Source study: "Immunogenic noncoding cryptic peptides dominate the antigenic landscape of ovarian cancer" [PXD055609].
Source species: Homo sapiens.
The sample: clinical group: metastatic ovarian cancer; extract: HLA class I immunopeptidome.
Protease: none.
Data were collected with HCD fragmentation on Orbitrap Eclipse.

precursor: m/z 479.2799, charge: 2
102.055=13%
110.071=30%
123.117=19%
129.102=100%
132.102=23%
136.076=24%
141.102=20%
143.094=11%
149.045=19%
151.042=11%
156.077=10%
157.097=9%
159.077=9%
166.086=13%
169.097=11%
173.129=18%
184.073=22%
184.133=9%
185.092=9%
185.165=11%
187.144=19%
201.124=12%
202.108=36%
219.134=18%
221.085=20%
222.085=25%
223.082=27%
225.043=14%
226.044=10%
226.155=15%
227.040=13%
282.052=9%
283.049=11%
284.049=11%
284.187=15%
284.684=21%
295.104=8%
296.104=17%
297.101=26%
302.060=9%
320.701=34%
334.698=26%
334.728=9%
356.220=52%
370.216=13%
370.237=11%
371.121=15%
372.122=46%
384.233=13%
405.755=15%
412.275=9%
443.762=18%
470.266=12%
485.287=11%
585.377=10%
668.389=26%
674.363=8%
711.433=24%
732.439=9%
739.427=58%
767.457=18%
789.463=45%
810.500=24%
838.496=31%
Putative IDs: {"APGPRFLVT": "99%"}
Modifications: none | Formula: C45H72N12O11 | Calculated monoisotopic mass: 956.5444 Da | Error: +0.9 ppm | Matched intensity: 25% | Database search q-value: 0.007 | Source protein: CD109 antigen (CD109, Q6YHK3) | Protein positions: 23-31 | Species: Homo sapiens | Measured neutral mass: 956.545 Da
Explained peaks:
102.055=13% [y1-H2O+]
110.071=30% [unknown]
123.117=19% [unknown]
129.102=100% [unknown]
132.102=23% [unknown]
136.076=24% [unknown]
141.102=20% [a2+]
143.094=11% [unknown]
149.045=19% [unknown]
151.042=11% [unknown]
156.077=10% [unknown]
157.097=9% [unknown]
159.077=9% [unknown]
166.086=13% [unknown]
169.097=11% [b2+]
173.129=18% [unknown]
184.073=22% [unknown]
184.133=9% [unknown]
185.092=9% [unknown]
185.165=11% [unknown]
187.144=19% [unknown]
201.124=12% [y2-H2O+]
202.108=36% [unknown]
219.134=18% [y2+]
221.085=20% [unknown]
222.085=25% [unknown]
223.082=27% [unknown]
225.043=14% [unknown]
226.044=10% [unknown]
226.155=15% [unknown]
227.040=13% [unknown]
282.052=9% [unknown]
283.049=11% [unknown]
284.049=11% [unknown]
284.187=15% [unknown]
284.684=21% [unknown]
295.104=8% [unknown]
296.104=17% [unknown]
297.101=26% [unknown]
302.060=9% [unknown]
320.701=34% [unknown]
334.698=26% [unknown]
334.728=9% [unknown]
356.220=52% [unknown]
370.216=13% [b7++]
370.237=11% [unknown]
371.121=15% [unknown]
372.122=46% [unknown]
384.233=13% [unknown]
405.755=15% [unknown]
412.275=9% [unknown]
443.762=18% [y8++]
470.266=12% [unknown]
485.287=11% [unknown]
585.377=10% [unknown]
668.389=26% [internal PGPRFL]
674.363=8% [unknown]
711.433=24% [a7+]
732.439=9% [y6+]
739.427=58% [b7+]
767.457=18% [unknown]
789.463=45% [y7+]
810.500=24% [a8+]
838.496=31% [b8+]